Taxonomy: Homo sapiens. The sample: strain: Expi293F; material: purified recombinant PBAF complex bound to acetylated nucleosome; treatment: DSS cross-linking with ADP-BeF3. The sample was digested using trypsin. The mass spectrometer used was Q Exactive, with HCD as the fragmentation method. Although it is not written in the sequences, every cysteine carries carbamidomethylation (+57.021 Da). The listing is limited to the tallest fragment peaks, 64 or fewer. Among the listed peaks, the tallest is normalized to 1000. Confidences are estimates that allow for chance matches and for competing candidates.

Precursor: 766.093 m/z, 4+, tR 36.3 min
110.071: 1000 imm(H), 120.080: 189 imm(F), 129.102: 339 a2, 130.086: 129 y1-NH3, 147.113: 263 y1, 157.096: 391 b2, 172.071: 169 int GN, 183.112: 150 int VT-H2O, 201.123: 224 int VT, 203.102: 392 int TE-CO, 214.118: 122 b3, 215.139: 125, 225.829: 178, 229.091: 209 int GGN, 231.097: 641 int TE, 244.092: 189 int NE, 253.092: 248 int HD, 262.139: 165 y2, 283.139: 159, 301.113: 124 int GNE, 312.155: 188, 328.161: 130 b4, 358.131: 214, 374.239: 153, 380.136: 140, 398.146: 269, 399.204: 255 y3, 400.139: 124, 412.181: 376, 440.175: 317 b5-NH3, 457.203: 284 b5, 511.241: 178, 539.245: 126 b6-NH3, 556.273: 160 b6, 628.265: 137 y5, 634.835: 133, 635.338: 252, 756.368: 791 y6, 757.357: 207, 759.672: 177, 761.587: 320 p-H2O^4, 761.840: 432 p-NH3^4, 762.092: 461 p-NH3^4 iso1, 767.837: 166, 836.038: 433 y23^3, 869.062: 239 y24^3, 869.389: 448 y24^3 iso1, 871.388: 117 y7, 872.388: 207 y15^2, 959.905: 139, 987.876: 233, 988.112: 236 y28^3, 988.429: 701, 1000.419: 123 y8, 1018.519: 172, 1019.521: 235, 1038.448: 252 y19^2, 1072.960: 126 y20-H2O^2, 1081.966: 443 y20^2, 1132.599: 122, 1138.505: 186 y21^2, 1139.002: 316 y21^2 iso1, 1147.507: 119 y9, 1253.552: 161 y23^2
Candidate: VGGNEVTELSTGSSGHDSSLFEDKNDHDK - high
Modified residues: none | Molecular formula: C125H193N37O53 | Source protein: Bromodomain-containing protein 7 (BRD7, Q9NPI1) | Protein's organism: Homo sapiens | Measured neutral mass: 3060.343 Da | Residues whose order the peaks leave open: T7-E8, T11-S14, G15-L20, N25-D26